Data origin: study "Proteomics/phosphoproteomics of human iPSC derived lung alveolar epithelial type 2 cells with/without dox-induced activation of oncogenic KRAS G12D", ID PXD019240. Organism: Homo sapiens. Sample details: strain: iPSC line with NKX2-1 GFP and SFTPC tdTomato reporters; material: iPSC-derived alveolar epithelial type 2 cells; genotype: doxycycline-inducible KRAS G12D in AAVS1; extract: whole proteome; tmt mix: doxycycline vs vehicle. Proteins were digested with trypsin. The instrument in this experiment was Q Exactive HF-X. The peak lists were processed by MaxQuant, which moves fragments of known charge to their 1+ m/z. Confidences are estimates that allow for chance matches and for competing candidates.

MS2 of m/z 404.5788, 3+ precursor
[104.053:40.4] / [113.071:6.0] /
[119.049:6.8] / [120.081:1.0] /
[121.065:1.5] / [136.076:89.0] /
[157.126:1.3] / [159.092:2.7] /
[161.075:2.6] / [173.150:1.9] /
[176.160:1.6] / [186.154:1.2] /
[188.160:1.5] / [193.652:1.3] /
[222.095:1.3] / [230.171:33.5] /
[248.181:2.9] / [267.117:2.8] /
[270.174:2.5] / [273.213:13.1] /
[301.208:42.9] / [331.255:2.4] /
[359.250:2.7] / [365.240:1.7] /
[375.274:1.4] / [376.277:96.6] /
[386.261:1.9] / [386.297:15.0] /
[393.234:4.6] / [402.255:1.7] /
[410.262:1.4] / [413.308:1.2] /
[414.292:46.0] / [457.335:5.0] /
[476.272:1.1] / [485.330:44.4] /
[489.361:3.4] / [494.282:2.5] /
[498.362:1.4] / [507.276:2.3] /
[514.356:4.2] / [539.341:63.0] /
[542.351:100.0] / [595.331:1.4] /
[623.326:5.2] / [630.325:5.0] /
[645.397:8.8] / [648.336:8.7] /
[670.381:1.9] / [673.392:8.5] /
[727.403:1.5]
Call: (+229.16)-AIAGMYK(+229.16) 98%
Modified residues: a TMT 6/10/11-plex tag on the N-terminus and a TMT 6/10/11-plex tag on K7
Elemental formula: C50[13C]8H96N10[15N]2O13S
Calculated monoisotopic mass: 1210.7150 Da
Error: -0.3 ppm
Matched intensity: 88%
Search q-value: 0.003
Source protein: Protein PRRC1 (PRRC1, Q96M27)
Measured neutral mass: 1210.715 Da
Residues the ladder does not order: none
Peak labels: y1 (376.277), y2 (539.341), y2^2+ (270.174), y3 (670.381), y4 (727.403), b1 (301.208), b2 (414.292), b3 (485.330), b4 (542.351), b5 (673.392), y1-NH3 (359.250), a1 (273.213), a2 (386.297), a3 (457.335), a4 (514.356), a5 (645.397), imm. M (104.053), imm. Y (136.076), cleaved tag (230.171)